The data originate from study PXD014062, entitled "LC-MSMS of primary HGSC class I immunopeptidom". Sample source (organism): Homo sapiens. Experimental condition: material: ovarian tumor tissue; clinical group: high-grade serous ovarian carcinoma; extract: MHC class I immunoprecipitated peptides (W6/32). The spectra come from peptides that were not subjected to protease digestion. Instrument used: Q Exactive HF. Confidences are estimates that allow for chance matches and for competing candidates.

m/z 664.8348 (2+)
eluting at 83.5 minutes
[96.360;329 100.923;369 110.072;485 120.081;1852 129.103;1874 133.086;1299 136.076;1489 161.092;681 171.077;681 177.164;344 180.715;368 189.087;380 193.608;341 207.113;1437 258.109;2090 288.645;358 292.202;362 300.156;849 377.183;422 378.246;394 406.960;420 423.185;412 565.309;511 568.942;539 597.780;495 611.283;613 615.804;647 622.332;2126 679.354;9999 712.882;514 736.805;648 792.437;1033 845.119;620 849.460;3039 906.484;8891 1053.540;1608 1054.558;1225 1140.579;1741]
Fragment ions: {"y5": 565.309, "y6": 622.332, "y7": 679.354, "y8": 792.437, "y9": 849.460, "y10": 906.484, "y11": 1053.540, "y12": 1140.579, "b2": 189.087, "b4": 423.185, "b2-H2O": 171.077, "b3-H2O": 258.109, "a2": 161.092, "imm. F": 120.081}
Possible identities:
* TSSFGGLGGGSVRF | confident
Theoretical neutral mass: 1327.6521 Da | Precursor mass error: +2.2 ppm | Intensity explained: 68% | Cleavages seen: 8 of 13 | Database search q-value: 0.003 | Protein: Keratin, type I cytoskeletal 19 (KRT19, P08727) | Position in protein: 12-25 | Organism: Homo sapiens | Precursor neutral mass: 1327.655 Da